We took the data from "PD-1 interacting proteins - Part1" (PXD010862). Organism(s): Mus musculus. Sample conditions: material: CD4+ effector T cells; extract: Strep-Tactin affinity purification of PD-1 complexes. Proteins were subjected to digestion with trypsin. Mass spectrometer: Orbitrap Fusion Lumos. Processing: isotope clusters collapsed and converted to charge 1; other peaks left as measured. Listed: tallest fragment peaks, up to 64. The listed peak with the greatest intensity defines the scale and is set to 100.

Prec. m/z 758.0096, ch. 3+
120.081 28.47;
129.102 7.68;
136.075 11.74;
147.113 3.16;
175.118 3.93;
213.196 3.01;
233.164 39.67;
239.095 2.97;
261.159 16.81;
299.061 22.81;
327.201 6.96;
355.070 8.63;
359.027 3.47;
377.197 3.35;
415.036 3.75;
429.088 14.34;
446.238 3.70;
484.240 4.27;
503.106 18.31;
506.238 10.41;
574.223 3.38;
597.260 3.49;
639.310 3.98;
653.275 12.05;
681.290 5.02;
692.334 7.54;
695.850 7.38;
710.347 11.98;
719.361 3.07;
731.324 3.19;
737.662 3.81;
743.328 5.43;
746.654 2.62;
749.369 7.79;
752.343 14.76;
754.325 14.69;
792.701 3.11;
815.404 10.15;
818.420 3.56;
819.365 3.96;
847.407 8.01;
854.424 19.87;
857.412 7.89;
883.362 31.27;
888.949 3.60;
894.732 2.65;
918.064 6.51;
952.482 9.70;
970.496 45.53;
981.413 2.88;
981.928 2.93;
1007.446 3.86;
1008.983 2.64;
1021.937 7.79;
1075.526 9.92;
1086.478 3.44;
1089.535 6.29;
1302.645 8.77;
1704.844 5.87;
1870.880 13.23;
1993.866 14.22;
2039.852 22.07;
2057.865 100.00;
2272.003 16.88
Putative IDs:
1. TIPGQQDKDMFQETM[+15.9949]EAMR (moderate)
Ion assignments:
120.081	imm(F)
175.118	y1
377.197	y3
506.238	y4
653.275	y5
754.325	y6
819.365	y7-CH4SO
883.362	y7
1993.866	y17-CH4SO
2039.852	y17-H2O
2057.865	y17
2272.003	prec